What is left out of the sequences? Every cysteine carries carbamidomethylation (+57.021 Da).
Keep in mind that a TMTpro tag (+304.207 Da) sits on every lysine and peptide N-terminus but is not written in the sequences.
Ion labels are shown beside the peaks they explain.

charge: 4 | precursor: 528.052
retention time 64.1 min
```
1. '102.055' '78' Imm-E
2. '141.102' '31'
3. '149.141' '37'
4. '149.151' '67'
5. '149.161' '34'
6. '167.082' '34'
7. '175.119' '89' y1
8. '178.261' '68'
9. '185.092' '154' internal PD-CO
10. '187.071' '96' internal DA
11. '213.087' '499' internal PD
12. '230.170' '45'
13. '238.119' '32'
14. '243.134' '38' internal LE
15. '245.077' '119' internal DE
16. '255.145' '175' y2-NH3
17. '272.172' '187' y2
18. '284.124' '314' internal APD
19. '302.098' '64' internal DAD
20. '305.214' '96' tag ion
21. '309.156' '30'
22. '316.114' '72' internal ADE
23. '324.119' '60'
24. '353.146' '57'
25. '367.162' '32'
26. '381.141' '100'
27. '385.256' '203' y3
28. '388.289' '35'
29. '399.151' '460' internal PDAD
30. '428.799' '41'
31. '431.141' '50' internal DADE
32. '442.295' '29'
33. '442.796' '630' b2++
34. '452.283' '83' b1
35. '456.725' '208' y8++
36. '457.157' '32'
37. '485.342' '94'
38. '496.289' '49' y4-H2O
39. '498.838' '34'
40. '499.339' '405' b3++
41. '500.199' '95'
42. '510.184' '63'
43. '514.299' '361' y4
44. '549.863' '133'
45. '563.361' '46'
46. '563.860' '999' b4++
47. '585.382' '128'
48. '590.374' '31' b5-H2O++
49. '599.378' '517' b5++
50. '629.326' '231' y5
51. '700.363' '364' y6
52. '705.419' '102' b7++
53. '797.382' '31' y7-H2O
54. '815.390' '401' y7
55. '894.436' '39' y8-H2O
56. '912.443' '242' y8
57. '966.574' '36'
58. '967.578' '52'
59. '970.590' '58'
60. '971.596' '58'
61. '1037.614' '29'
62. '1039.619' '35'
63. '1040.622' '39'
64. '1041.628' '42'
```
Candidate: FKLEAPDADELPR (99%)
Mods: only the fixed ones
Formula: C83[13C]14H155N19[15N]4O28
Calculated mass: 2108.1763 Da
Species: Mus musculus

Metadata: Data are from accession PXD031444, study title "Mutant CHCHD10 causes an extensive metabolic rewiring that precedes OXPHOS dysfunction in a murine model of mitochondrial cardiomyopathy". The sample analysed here came from Mus musculus. Sample details: material: heart. The digest was prepared with trypsin. Instrument and fragmentation method: Orbitrap Fusion Lumos, HCD.